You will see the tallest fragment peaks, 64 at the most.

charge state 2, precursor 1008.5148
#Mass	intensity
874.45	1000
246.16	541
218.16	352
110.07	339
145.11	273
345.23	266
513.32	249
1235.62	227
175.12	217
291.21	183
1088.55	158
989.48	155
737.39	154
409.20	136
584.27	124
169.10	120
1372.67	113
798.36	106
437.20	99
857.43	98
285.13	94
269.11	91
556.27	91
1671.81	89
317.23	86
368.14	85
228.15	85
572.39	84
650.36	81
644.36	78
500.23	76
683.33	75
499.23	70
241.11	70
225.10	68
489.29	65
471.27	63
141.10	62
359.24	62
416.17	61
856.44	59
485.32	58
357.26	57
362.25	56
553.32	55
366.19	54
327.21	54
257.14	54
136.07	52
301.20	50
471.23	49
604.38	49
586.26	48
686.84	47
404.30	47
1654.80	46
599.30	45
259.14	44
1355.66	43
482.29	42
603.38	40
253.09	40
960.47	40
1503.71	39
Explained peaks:
* 175.12 = y1
* 650.36 = y5
* 737.39 = y6
* 874.45 = y7
* 989.48 = y8
* 1088.55 = y9
* 1235.62 = y10
* 1372.67 = y11
* 686.84 = y11++
* 1503.71 = y12
* 1671.81 = y14
* 246.16 = b1
* 345.23 = b2
* 513.32 = b4
* 644.36 = b5
* 259.14 = y2-NH3
* 856.44 = y7-H2O
* 857.43 = y7-NH3
* 1355.66 = y11-NH3
* 327.21 = b2-H2O
* 218.16 = a1
* 317.23 = a2
* 485.32 = a4
* 141.10 = int(PA-CO)
* 169.10 = int(PA)
* 225.10 = int(HS)
* 241.11 = int(MH-CO)
* 253.09 = int(DH)
* 257.14 = int(HF-CO)
* 269.11 = int(MH)
* 285.13 = int(HF)
* 416.17 = int(MHF)
* 437.20 = int(PAMH)
* 499.23 = int(HFVD)
* 500.23 = int(HSFQ)
* 584.27 = int(PAMHF)
* 683.33 = int(PAMHFV)
* 110.07 = imm(H)
* 145.11 = intact tag
Leading candidate: [+144.1021]-TVPAMHFVDHSFQVTR [99%]
Modified residues: an iTRAQ 4-plex tag on the N-terminus; Formula: C88[13C]3H138N25[15N]O24S; Calculated mass: 2015.0169 Da; Intensity explained: 78%; Source protein: Zona pellucida-binding protein 2 (Zpbp2, Q6X786); Location: 258-273; Precursor neutral mass: 2015.015 Da

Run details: Sample organism: Mus musculus. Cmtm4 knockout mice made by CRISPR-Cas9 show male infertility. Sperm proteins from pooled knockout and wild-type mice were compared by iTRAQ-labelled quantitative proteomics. Recorded for this sample: material: sperm; itraq mix: Cmtm4 knockout and wild type. Proteins were cut into peptides with trypsin. Which instrument? Q Exactive.